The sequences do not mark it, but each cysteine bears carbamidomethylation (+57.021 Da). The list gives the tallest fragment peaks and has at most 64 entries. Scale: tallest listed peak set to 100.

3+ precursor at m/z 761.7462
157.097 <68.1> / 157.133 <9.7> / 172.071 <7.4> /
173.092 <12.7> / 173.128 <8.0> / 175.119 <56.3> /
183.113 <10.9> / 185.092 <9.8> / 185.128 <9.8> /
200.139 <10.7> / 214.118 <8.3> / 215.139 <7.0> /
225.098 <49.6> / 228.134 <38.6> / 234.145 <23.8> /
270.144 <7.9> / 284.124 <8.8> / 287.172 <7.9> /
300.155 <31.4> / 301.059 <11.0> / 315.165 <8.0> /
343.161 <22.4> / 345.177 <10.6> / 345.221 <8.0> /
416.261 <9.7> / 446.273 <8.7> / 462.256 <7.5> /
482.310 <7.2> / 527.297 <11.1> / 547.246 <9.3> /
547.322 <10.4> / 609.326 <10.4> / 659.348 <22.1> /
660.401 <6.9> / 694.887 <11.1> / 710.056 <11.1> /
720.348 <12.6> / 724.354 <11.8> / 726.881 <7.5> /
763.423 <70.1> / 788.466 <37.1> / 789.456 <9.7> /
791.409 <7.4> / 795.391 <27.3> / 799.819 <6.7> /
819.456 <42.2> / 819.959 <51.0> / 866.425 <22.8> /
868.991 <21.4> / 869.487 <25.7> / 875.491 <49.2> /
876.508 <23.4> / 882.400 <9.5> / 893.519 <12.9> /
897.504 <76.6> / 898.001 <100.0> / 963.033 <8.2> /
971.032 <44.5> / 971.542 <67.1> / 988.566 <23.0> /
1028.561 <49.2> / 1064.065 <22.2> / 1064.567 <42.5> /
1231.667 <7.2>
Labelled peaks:
y1: 175.12
y4: 446.27
y5: 547.32
y6: 660.40
y8: 788.47
y9: 875.49
y10: 988.57
y12: 1231.67
y15++: 819.46
y16++: 868.99
y17++: 897.50
y18++: 971.03
y19++: 1028.56
y20++: 1064.07
b1: 157.10
b2: 228.13
b3: 343.16
b5: 547.25
y10-NH3: 971.54
a2: 200.14
a3: 315.17
AL-CO internal: 157.13
AL internal: 185.13
LT internal: 215.14
y15++ M+1: 819.96
y16++ M+1: 869.49
y17++ M+1: 898.00
y20++ M+1: 1064.57
Peptide candidates:
1. (carb)-LADFGVLHRNELSGALTGLTR, very strong
Elemental formula: C99H163N31O31
Theoretical neutral mass: 2282.2131 Da
Mass error: +1.6 ppm
Explained intensity: 63%
Bond coverage: 14 of 20
Species: Homo sapiens
Order taken from the database: L7-R9, N10-E11, G14-A15, G18-T20

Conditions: Taxon: Homo sapiens. Conditions of this sample: material: lung tissue; clinical group: lung squamous cell carcinoma tumor; method: label-free LC-MS/MS, Q Exactive, basic reversed-phase fractionation; fraction: bRPLC fraction 06. The protease used was trypsin. Peptide fragmentation: HCD.